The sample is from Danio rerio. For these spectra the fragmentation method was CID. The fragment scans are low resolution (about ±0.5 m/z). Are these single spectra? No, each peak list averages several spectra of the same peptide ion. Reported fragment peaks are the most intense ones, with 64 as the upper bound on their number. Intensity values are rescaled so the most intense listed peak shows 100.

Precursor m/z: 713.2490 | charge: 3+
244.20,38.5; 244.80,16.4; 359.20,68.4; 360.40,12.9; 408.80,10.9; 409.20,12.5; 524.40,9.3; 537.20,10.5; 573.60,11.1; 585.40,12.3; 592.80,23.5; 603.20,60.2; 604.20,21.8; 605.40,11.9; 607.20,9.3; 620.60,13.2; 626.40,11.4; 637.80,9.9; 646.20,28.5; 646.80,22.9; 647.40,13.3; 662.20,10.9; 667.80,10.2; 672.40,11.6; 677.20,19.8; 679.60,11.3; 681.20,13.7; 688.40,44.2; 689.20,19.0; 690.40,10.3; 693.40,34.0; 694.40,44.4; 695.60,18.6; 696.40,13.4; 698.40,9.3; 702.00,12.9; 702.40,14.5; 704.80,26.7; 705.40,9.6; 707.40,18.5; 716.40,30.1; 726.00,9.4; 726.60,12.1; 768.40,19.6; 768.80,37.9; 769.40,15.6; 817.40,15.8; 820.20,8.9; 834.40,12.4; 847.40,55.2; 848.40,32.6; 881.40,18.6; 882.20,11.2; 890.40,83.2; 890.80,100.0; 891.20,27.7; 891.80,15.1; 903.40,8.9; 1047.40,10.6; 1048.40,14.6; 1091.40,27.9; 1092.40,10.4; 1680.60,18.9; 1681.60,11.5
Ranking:
* GADDDEDEDEDDEDDVDPK | 0.99
Mods: none
Formula: C81H116N20O48
Calculated mass: 2136.7251 Da
Share of listed intensity explained: 46%
Cleavages seen: 6 of 18
Protein match: Prothymosin alpha-B (ptmab, A5PLC8)
Protein positions: 83-101
Protein's organism: Danio rerio
Fragment ions:
244.20,38.5 [y2 or b3]; 244.80,16.4 [unknown]; 359.20,68.4 [b4 or y3]; 360.40,12.9 [unknown]; 408.80,10.9 [unknown]; 409.20,12.5 [y7^2+]; 524.40,9.3 [y9^2+]; 537.20,10.5 [b10-H2O^2+]; 573.60,11.1 [unknown]; 585.40,12.3 [unknown]; 592.80,23.5 [unknown]; 603.20,60.2 [b6]; 604.20,21.8 [b6 M+1]; 605.40,11.9 [unknown]; 607.20,9.3 [unknown]; 620.60,13.2 [unknown]; 626.40,11.4 [unknown]; 637.80,9.9 [unknown]; 646.20,28.5 [y11^2+]; 646.80,22.9 [unknown]; 647.40,13.3 [unknown]; 662.20,10.9 [unknown]; 667.80,10.2 [unknown]; 672.40,11.6 [unknown]; 677.20,19.8 [unknown]; 679.60,11.3 [unknown]; 681.20,13.7 [unknown]; 688.40,44.2 [y6]; 689.20,19.0 [unknown]; 690.40,10.3 [unknown]; 693.40,34.0 [unknown]; 694.40,44.4 [unknown]; 695.60,18.6 [unknown]; 696.40,13.4 [unknown]; 698.40,9.3 [unknown]; 702.00,12.9 [y12-H2O^2+]; 702.40,14.5 [unknown]; 704.80,26.7 [unknown]; 705.40,9.6 [unknown]; 707.40,18.5 [precursor-H2O^3+]; 716.40,30.1 [unknown]; 726.00,9.4 [b13^2+]; 726.60,12.1 [unknown]; 768.40,19.6 [y13^2+]; 768.80,37.9 [unknown]; 769.40,15.6 [unknown]; 817.40,15.8 [y7]; 820.20,8.9 [unknown]; 834.40,12.4 [unknown]; 847.40,55.2 [b8]; 848.40,32.6 [b8 M+1]; 881.40,18.6 [b16-H2O^2+ or y15-H2O^2+]; 882.20,11.2 [unknown]; 890.40,83.2 [y15^2+ or b16^2+]; 890.80,100.0 [unknown]; 891.20,27.7 [unknown]; 891.80,15.1 [unknown]; 903.40,8.9 [unknown]; 1047.40,10.6 [y9]; 1048.40,14.6 [unknown]; 1091.40,27.9 [b10]; 1092.40,10.4 [b10 M+1]; 1680.60,18.9 [b15]; 1681.60,11.5 [b15 M+1]